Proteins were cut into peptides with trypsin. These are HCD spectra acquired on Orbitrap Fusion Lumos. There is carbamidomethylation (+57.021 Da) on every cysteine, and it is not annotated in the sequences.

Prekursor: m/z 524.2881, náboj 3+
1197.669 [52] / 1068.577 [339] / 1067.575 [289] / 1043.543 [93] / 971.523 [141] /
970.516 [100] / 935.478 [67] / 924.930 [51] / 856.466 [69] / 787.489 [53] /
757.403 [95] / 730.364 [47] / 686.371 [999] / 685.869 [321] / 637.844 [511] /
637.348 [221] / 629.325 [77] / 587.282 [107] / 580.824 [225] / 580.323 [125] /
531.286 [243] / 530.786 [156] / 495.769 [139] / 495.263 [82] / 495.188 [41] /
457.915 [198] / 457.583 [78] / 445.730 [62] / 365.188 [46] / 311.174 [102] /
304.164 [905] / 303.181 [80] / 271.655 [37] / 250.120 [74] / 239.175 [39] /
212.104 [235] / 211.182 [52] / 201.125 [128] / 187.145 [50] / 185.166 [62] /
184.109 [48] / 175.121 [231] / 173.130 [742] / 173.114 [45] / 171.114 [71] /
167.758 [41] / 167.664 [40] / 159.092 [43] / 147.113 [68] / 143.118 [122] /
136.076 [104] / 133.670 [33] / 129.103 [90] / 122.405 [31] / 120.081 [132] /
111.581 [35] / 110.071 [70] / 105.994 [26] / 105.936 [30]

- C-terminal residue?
  R, that is, arginine.

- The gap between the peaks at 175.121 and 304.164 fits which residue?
  The difference is 129.043, which corresponds to glutamine (Q) with deamidation, residue mass 129.043.

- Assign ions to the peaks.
  y2 (304.164), a2 (173.130), y12(2+) (685.869), y1 (175.121), y11(2+) (637.348), y9(2+) (530.786), y8-H2O (971.523), imm(F) (120.081), b2 (201.125), y10(2+) (580.323), y5 (587.282), internal PNV (311.174), y9-NH3 (1043.543), y8(2+) (495.263), y12(3+) (457.583), y7(2+) (445.730)

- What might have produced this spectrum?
  SIPNVAVFRPADQ[+0.9840]R, near certain